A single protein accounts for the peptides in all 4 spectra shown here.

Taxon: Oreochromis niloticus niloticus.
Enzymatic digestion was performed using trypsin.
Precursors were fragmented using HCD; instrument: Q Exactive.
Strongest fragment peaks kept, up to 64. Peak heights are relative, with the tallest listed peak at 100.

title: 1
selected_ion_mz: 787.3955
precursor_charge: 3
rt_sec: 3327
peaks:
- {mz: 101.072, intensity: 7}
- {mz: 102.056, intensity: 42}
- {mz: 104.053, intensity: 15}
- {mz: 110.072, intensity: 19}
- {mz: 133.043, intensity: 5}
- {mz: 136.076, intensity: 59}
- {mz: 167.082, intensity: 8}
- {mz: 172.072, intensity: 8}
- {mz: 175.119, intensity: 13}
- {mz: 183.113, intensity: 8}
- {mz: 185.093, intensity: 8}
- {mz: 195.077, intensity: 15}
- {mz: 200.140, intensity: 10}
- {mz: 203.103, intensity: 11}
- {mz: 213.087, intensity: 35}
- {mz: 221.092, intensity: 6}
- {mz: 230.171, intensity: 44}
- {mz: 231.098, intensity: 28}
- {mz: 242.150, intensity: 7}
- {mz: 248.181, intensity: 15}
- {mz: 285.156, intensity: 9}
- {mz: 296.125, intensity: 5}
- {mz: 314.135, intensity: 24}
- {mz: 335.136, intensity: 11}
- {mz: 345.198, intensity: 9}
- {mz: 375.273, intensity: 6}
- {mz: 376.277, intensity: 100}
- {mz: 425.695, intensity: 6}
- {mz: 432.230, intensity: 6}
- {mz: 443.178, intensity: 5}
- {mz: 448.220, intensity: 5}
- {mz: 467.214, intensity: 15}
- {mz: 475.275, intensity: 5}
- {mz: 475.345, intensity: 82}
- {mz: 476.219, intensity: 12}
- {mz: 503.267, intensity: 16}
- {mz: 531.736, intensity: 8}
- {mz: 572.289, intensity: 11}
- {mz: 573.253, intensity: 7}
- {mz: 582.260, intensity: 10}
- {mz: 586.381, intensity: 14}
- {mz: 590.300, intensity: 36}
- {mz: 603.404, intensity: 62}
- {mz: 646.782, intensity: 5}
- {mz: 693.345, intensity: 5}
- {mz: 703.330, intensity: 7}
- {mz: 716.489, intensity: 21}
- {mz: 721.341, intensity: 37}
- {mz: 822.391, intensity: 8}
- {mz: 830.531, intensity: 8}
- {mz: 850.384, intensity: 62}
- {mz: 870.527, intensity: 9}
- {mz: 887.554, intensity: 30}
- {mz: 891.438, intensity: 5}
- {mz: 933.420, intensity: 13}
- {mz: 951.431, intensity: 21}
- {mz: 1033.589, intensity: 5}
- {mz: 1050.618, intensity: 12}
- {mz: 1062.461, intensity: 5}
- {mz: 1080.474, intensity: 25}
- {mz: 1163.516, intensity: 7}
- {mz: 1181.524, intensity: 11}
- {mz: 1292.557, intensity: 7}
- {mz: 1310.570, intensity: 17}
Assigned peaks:
  101.07 immonium Q
  102.06 immonium E
  104.05 immonium M
  136.08 immonium Y
  172.07 GN internal
  203.10 ET-CO internal
  213.09 ET-H2O internal
  221.09 YG internal
  230.17 whole tag
  231.10 ET internal
  242.15 LQ internal
  285.16 GNL internal
  335.14 YGN internal
  345.20 b1
  376.28 y1
  432.23 b2
  448.22 YGNL internal
  475.28 a3
  475.35 y2
  503.27 b3
  572.29 b4-H2O
  586.38 y3-NH3
  590.30 b4
  603.40 y3
  693.35 a5
  703.33 b5-H2O
  716.49 y4
  721.34 b5
  822.39 a6
  830.53 y5
  850.38 b6
  870.53 y6-NH3
  887.55 y6
  933.42 b7-H2O
  951.43 b7
  1033.59 y7-NH3
  1050.62 y7
  1062.46 b8-H2O
  1080.47 b8
  1163.52 b9-H2O
  1181.52 b9
  1292.56 b10-H2O
  1310.57 b10
Top hit: [+229.1629]-DSASMETETEYGNLQVK[+229.1629], confident

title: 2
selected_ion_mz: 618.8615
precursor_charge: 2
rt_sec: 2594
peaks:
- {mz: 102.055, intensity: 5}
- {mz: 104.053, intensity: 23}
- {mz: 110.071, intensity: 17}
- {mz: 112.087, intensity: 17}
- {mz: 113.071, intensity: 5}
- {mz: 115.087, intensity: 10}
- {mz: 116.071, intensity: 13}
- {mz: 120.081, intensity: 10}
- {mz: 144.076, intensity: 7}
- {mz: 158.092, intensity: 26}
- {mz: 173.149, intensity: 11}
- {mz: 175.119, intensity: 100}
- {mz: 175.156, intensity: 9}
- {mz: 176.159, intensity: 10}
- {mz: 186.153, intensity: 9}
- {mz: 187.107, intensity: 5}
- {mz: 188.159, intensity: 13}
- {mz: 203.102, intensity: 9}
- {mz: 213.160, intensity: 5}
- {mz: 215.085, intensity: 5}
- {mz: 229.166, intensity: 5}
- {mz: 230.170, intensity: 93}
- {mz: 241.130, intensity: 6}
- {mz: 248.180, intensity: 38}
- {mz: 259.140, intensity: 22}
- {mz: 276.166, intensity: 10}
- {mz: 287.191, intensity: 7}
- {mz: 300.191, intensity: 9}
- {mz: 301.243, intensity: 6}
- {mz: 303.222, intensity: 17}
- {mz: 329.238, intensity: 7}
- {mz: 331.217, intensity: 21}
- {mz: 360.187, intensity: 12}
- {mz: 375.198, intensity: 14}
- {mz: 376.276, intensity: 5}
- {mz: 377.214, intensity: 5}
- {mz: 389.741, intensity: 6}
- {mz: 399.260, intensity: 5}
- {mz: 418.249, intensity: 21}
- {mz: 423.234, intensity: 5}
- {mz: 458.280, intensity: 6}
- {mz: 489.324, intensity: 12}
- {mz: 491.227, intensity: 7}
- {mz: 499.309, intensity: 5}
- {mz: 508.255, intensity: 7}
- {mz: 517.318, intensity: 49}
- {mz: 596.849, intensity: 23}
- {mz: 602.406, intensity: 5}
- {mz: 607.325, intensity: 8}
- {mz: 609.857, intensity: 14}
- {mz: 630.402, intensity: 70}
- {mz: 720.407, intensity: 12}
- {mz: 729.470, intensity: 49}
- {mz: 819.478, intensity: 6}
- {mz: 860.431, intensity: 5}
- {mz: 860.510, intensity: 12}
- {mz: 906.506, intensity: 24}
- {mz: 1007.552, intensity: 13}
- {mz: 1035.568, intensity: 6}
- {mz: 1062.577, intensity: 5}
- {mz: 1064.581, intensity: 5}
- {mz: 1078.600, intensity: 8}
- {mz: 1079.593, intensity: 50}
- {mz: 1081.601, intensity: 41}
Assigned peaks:
  104.05 immonium M
  112.09 immonium R-NH3
  158.09 y1-NH3
  175.12 y1
  187.11 SV internal
  203.10 TT internal
  213.16 VI internal
  230.17 whole tag
  259.14 y2-NH3
  276.17 y2
  300.19 SVI internal
  303.22 a1
  331.22 b1
  360.19 y3-NH3
  377.21 y3
  399.26 SVIV internal
  418.25 b2
  489.32 a3
  491.23 y4-NH3
  499.31 b3-H2O
  508.26 y4
  517.32 b3
  602.41 a4
  607.33 y5
  609.86 prec-H2O^2+
  630.40 b4
  720.41 y6
  729.47 b5
  819.48 y7
  860.51 b6
  906.51 y8
Top hit: [+229.1629]-TSVIVMTTR, confident

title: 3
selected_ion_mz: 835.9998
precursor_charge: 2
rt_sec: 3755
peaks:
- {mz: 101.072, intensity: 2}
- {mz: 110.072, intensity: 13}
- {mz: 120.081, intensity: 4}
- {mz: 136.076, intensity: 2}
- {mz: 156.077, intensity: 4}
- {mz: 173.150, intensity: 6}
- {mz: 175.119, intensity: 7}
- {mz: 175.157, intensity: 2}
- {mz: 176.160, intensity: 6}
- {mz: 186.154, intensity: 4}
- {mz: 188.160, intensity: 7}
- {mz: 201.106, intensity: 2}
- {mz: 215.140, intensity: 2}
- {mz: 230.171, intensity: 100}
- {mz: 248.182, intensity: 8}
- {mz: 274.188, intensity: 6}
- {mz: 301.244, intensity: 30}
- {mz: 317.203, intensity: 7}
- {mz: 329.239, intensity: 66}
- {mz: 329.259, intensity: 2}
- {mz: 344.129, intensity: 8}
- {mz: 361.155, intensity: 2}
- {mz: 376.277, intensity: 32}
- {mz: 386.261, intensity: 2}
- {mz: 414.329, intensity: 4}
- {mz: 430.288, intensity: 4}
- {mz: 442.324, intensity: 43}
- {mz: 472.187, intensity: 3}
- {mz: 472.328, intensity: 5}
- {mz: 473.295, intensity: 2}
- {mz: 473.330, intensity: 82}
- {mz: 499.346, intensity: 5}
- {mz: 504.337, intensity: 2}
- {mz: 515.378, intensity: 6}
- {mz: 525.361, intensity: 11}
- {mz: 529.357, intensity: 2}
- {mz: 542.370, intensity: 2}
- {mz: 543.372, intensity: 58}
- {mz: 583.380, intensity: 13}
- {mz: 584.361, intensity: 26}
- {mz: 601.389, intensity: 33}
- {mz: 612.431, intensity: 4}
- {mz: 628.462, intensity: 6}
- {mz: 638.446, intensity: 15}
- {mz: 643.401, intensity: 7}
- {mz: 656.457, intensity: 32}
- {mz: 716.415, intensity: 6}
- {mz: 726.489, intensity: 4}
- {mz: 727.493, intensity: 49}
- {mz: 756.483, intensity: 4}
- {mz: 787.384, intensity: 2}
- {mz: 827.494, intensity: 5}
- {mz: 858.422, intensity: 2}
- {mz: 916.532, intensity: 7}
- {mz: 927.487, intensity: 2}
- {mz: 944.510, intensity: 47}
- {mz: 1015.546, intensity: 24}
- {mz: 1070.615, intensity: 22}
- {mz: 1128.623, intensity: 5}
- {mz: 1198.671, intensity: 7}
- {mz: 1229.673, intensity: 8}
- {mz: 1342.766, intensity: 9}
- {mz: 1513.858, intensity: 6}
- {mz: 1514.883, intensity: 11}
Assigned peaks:
  101.07 immonium Q
  215.14 LT internal
  230.17 whole tag
  301.24 a1
  329.24 b1
  344.13 PMD internal
  376.28 y1
  414.33 a2
  442.32 b2
  472.19 PMDQ internal
  473.33 y2
  515.38 a3
  525.36 b3-H2O
  543.37 b3
  583.38 y3-H2O
  584.36 y3-NH3
  601.39 y3
  628.46 a4
  638.45 b4-H2O
  656.46 b4
  716.42 y4
  727.49 b5
  827.49 prec-NH3^2+
  927.49 y6-NH3
  944.51 y6
  1015.55 y7
  1070.62 b8
  1128.62 y8
  1198.67 b9
  1229.67 y9
  1342.77 y10
Top hit: [+229.1629]-VLTIAPMDQPK[+229.1629], confident

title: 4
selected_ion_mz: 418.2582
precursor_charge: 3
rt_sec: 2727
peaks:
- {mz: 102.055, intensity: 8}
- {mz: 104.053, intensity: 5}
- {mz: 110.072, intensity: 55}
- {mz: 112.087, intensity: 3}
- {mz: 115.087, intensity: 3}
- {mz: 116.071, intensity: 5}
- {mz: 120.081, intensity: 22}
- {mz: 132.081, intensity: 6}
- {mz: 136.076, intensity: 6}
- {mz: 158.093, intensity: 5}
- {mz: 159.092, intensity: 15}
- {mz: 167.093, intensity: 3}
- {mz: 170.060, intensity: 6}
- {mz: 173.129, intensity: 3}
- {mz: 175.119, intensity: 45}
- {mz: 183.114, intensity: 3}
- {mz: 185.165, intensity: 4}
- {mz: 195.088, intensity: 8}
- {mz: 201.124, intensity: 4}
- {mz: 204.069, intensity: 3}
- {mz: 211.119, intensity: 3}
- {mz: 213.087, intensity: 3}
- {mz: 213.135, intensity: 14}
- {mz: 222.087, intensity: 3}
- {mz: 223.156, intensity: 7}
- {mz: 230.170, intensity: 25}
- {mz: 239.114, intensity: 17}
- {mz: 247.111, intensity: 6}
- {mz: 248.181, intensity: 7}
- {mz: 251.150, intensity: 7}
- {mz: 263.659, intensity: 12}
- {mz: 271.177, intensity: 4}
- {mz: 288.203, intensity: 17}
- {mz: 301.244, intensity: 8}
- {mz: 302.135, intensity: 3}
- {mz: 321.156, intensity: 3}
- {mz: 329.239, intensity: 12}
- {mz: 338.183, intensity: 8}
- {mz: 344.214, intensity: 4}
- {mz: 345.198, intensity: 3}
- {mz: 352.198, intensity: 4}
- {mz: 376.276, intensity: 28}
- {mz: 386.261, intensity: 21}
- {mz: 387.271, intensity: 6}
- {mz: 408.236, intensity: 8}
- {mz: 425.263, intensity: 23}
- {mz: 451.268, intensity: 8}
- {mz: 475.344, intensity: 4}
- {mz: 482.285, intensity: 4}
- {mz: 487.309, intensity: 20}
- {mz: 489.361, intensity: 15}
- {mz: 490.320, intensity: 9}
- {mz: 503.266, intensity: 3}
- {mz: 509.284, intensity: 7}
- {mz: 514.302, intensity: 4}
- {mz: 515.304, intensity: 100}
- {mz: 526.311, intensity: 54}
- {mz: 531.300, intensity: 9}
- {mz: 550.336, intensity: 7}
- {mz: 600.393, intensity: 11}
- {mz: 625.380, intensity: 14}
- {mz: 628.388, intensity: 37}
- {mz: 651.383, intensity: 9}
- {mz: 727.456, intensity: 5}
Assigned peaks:
  102.06 immonium E
  110.07 immonium H
  112.09 immonium R-NH3
  158.09 y1-NH3
  173.13 VT-CO internal
  175.12 y1
  183.11 VT-H2O internal
  201.12 VT internal
  211.12 TH-CO internal
  213.14 y3^2+
  223.16 HI-CO internal
  230.17 whole tag
  239.11 TH internal
  251.15 HI internal
  263.66 y4^2+
  271.18 y2-NH3
  288.20 y2
  301.24 a1
  329.24 b1
  338.18 VTH internal
  352.20 THI internal
  386.26 b2
  408.24 y3-NH3
  425.26 y3
  451.27 LVTH internal
  487.31 a3
  509.28 y4-NH3
  515.30 b3
  526.31 y4
  600.39 a4
  625.38 y5
  628.39 b4
  727.46 b5
Top hit: [+229.1629]-VGELVTHIR, confident

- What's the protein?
  Tyrosine-protein phosphatase non-receptor type (PTPN6, A0A669EKV6).

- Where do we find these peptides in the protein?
  VGELVTHIR (53-61), TSVIVMTTR (354-362), VLTIAPMDQPK (404-414), DSASMETETEYGNLQVK (533-549).

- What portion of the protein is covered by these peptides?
  Coverage = 46/590 residues = 8%.